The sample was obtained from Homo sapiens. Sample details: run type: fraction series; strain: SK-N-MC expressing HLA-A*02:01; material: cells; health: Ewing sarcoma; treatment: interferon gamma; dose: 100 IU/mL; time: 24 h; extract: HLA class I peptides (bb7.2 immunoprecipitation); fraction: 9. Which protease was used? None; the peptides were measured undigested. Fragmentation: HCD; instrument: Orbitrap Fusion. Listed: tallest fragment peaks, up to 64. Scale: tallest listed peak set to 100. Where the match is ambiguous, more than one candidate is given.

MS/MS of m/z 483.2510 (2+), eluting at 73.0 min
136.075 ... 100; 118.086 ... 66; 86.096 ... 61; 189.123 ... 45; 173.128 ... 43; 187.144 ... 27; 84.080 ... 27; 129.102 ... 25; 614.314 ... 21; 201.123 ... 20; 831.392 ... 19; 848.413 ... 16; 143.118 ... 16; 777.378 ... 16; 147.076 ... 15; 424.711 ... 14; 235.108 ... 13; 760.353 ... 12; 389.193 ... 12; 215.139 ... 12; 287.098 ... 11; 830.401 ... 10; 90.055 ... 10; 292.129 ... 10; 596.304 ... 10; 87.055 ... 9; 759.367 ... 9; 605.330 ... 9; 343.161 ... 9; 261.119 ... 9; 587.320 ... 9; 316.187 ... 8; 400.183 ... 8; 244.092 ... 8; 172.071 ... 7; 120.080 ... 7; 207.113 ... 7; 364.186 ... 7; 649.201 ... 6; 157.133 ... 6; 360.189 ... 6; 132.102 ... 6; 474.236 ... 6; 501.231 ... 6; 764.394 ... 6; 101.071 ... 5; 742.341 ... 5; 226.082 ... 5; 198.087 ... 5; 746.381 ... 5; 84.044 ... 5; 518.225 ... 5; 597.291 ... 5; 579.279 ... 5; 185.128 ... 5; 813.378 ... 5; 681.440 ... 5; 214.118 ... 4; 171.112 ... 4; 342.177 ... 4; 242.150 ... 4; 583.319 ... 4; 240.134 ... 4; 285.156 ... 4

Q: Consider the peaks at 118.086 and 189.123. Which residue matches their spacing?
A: Here the gap is 71.037, a match for alanine (A) with its residue mass of 71.037.

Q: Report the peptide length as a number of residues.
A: Peptide length = 9 residues.

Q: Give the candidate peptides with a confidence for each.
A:
1. TLDGNLYAV, probability 0.99

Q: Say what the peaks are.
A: 136.075 = Y immonium; 118.086 = y1; 86.096 = L/I immonium; 189.123 = y2; 187.144 = a2; 614.314 = b6; 831.392 = b8-NH3; 848.413 = b8; 777.378 = b7; 235.108 = int. YA; 760.353 = b7-NH3; 215.139 = b2; 287.098 = int. DGN; 830.401 = b8-H2O; 596.304 = b6-H2O; 87.055 = N immonium; 759.367 = b7-H2O; 400.183 = int. LDGN; 172.071 = int. GN; 207.113 = int. YA-CO; 501.231 = b5; 597.291 = b6-NH3; 171.112 = y2-H2O; 285.156 = int. GNL